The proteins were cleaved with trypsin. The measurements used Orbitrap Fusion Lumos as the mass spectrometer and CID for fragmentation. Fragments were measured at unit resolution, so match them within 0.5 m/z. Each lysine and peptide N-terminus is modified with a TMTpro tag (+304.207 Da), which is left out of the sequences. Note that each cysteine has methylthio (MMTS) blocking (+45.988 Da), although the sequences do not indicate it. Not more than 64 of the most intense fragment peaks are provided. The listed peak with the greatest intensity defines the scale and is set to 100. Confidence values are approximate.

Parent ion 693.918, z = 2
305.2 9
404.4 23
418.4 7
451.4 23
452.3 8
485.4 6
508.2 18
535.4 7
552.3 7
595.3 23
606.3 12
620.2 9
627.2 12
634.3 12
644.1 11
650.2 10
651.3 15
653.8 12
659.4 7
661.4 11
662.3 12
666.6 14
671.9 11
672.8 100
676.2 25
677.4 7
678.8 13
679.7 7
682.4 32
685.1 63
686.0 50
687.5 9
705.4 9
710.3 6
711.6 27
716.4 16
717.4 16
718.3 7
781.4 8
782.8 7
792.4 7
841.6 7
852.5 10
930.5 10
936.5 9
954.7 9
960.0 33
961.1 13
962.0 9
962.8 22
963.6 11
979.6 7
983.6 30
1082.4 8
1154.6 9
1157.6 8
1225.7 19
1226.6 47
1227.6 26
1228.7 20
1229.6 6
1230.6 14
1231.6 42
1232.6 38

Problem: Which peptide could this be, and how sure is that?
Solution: VMAVSGSK (99%)

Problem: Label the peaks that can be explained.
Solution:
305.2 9 unassigned
404.4 23 b1
418.4 7 unassigned
451.4 23 y1
452.3 8 y1 isotope
485.4 6 unassigned
508.2 18 unassigned
535.4 7 b2
552.3 7 unassigned
595.3 23 y3
606.3 12 b3
620.2 9 unassigned
627.2 12 unassigned
634.3 12 unassigned
644.1 11 unassigned
650.2 10 unassigned
651.3 15 unassigned
653.8 12 unassigned
659.4 7 unassigned
661.4 11 unassigned
662.3 12 unassigned
666.6 14 unassigned
671.9 11 unassigned
672.8 100 unassigned
676.2 25 unassigned
677.4 7 unassigned
678.8 13 unassigned
679.7 7 unassigned
682.4 32 y4
685.1 63 precursor-H2O^2+
686.0 50 unassigned
687.5 9 b4-H2O
705.4 9 b4
710.3 6 unassigned
711.6 27 unassigned
716.4 16 unassigned
717.4 16 unassigned
718.3 7 unassigned
781.4 8 y5
782.8 7 unassigned
792.4 7 b5
841.6 7 unassigned
852.5 10 y6
930.5 10 unassigned
936.5 9 b7
954.7 9 unassigned
960.0 33 unassigned
961.1 13 unassigned
962.0 9 unassigned
962.8 22 unassigned
963.6 11 unassigned
979.6 7 unassigned
983.6 30 y7
1082.4 8 unassigned
1154.6 9 unassigned
1157.6 8 unassigned
1225.7 19 unassigned
1226.6 47 unassigned
1227.6 26 unassigned
1228.7 20 unassigned
1229.6 6 unassigned
1230.6 14 unassigned
1231.6 42 unassigned
1232.6 38 unassigned

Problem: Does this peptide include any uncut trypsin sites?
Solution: Count: 0.

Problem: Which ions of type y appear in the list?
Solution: y1, y3, y4, y5, y6 and y7.

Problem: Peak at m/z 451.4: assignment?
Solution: What appears at m/z 451.4 is y1, namely the last residue (K), charge 1+.